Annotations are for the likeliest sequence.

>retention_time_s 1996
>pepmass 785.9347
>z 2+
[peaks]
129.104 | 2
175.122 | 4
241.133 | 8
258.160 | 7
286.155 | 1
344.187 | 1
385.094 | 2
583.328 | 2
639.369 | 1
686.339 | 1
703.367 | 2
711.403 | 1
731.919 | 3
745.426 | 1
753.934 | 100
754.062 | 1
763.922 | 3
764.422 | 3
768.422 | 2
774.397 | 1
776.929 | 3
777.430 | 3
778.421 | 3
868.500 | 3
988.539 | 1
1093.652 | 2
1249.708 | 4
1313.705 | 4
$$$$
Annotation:
  175.122 y1 +R
  703.367 y6
  774.397 y7 +A
  988.539 y9 +TL
  1313.705 y12 +PVE
  258.160 b2 +TR
  583.328 b5 +PVE
  868.500 b8 +TLA
  286.155 y2-NH3
  639.369 y6-CH4SO
  686.339 y6-NH3
  1249.708 y12-CH4SO
  241.133 b2-NH3
  753.934 precursor-CH4SO++
  776.929 precursor-H2O++
  344.187 ETL internal
  777.430 precursor-H2O++ M+1
Top hit: TRPVETLAPGVM[Oxidation]QR (highly likely)
Modified residues: oxidation on M12
Elemental formula: C66H115N21O21S
Calculated monoisotopic mass: 1569.8297 Da
Mass error: +16.0 ppm
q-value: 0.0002
Order taken from the database: T1-R2, P3-E5, T6-L7, P9-Q13

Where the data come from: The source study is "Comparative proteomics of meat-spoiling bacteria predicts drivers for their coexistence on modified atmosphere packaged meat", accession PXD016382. Recorded for this sample: material: bacterial cells; medium: meat simulation medium; time: exponential growth phase. Proteins were digested with trypsin. Setup: Q Exactive HF-X, HCD.